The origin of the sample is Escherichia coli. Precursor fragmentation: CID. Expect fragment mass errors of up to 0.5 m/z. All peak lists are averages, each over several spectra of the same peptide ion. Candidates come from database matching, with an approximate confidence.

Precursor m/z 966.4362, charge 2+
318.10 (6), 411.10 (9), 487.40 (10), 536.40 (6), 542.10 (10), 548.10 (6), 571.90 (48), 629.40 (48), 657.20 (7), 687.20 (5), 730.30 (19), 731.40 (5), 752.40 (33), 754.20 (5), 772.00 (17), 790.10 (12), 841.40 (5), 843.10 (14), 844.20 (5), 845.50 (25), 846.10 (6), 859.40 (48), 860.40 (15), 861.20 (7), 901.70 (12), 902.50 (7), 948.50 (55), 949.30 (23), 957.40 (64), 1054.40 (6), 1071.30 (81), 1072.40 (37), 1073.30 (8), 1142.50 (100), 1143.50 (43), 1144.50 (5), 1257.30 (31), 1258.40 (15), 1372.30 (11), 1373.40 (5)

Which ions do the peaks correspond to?
487.40 → y4
730.30 → y6
859.40 → y7
1071.30 → y9
536.40 → y9(2+)
1142.50 → y10
571.90 → y10(2+)
1257.30 → y11
629.40 → y11(2+)
1372.30 → y12
687.20 → y12(2+)
752.40 → y13(2+)
845.50 → y15(2+)
901.70 → y16(2+)
790.10 → b7
841.40 → y7-H2O
1054.40 → y9-NH3
411.10 → b4-H2O
542.10 → b5-H2O
657.20 → b6-H2O
772.00 → b7-H2O
843.10 → b8-H2O
957.40 → precursor-H2O(2+)
731.40 → y6 isotope
844.20 → b8-H2O isotope
860.40 → y7 isotope
1072.40 → y9 isotope
1143.50 → y10 isotope
1258.40 → y11 isotope
1373.40 → y12 isotope

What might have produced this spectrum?
ELGEMDDAPDENEALKR (almost certain, 99%)

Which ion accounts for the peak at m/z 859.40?
For m/z 859.40, the assignment is y7: the last 7 residues (ENEALKR), charge 1+.

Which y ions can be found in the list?
y4, y6, y7, y9, y10, y11, y12, y13, y15 and y16.

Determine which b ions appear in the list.
b7.